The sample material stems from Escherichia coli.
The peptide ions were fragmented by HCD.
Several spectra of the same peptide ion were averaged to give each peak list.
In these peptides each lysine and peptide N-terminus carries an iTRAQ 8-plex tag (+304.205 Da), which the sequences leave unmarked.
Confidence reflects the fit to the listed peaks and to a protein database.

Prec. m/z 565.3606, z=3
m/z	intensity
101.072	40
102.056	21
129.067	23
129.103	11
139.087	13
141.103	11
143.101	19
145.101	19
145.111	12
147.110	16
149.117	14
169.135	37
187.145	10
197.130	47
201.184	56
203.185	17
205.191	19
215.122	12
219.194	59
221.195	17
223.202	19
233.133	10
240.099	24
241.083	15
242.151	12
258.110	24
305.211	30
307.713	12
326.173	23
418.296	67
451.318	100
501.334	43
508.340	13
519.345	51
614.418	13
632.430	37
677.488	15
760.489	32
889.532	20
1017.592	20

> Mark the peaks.
- imm Q, 101.072
- imm E, 102.056
- tag ion, 305.211
- b1, 418.296
- y1, 451.318
- b2-H2O, 501.334
- b2, 519.345
- b3-H2O, 614.418
- b3, 632.430
- y3, 677.488
- b4, 760.489
- b5, 889.532
- b6, 1017.592

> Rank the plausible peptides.
LTLQEQLLK (prob. 0.99)

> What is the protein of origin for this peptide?
Uncharacterized protein YaiL (yaiL, P51024), residues 4 to 12.

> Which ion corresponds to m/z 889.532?
For m/z 889.532, the assignment is b5: the first 5 residues (LTLQE), charge 1+.